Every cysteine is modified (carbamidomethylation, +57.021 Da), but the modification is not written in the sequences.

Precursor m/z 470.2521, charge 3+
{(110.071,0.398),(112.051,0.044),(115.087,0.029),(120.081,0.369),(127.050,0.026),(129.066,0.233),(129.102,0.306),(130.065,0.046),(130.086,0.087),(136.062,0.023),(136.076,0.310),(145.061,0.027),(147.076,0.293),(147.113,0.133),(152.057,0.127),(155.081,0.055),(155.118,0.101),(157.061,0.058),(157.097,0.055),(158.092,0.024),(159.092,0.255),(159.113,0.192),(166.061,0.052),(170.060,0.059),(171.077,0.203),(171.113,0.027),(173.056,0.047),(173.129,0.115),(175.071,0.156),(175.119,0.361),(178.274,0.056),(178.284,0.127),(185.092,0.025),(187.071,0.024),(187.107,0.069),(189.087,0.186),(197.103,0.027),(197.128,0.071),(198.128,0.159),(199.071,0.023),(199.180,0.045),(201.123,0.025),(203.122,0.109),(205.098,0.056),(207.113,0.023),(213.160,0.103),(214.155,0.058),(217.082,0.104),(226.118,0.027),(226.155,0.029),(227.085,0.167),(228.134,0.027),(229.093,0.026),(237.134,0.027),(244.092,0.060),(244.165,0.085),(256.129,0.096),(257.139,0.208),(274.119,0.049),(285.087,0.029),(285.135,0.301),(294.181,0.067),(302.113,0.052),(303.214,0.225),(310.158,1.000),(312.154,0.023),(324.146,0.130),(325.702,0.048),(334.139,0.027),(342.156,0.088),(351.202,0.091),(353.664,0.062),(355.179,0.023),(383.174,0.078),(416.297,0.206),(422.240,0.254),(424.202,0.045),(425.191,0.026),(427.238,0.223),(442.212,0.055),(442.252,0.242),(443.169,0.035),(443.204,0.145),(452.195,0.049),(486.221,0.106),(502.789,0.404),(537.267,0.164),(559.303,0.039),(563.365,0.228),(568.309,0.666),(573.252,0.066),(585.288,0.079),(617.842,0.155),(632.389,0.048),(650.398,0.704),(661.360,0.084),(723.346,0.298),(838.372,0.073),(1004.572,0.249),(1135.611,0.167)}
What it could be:
1. SSVMK(+226.08)SFIKR (good, 90%)
Mods: biotinylation on K5 | Formula: C62H105N17O16S2 | Calculated mass: 1407.7367 Da | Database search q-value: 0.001 | Species: Mus musculus | Stretches of unproven order: none
Peak labels:
y1: 175.119
y2: 303.214
y3: 416.297
y4: 563.365
y5: 650.398
y5^2: 325.702
y6: 1004.572
y6^2: 502.789
y7: 1135.611
y7^2: 568.309
y8^2: 617.842
y9^2: 661.360
b2: 175.071
y1-NH3: 158.092
y5-H2O: 632.389
y7-H2O^2: 559.303
b2-H2O: 157.061
b3-H2O: 256.129
a2: 147.076
internal MK(+226.08)S: 573.252
internal VMK(+226.08): 585.288
F immonium: 120.081

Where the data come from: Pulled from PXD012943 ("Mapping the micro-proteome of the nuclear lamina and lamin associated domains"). organism=Mus musculus. enzyme=trypsin. Spectra were acquired by HCD fragmentation; the instrument was LTQ Orbitrap.